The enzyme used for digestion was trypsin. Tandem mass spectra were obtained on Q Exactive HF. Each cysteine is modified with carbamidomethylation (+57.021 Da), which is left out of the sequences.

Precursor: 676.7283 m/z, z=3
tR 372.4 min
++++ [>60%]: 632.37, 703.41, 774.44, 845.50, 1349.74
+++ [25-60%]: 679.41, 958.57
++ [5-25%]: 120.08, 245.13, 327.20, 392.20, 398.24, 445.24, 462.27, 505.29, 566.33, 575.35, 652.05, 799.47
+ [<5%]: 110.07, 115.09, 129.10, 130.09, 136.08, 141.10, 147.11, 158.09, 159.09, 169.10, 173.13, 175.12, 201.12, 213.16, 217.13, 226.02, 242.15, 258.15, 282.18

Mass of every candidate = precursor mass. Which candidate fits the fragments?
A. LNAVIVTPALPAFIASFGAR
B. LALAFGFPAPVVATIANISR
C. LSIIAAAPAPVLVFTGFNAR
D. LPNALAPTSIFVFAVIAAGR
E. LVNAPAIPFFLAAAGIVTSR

E, LVNAPAIPFFLAAAGIVTSR. For the b and y ions, the match counts are 2 for A, 3 for B, 2 for C, 1 for D and 14 for E.

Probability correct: 99%
Ions assigned: 175.12 [y1], 462.27 [y4], 575.35 [y5], 632.37 [y6], 703.41 [y7], 774.44 [y8], 845.50 [y9], 958.57 [y10], 1349.74 [y13], 213.16 [b2], 327.20 [b3], 398.24 [b4], 566.33 [b6], 679.41 [b7], 158.09 [y1-NH3], 245.13 [y2-NH3], 445.24 [y4-NH3], 141.10 [int. AP-CO], 169.10 [int. AP], 173.13 [int. VT-CO], 201.12 [int. VT], 242.15 [int. AGI], 282.18 [int. PAI], 392.20 [int. PFF], 120.08 [Imm-F]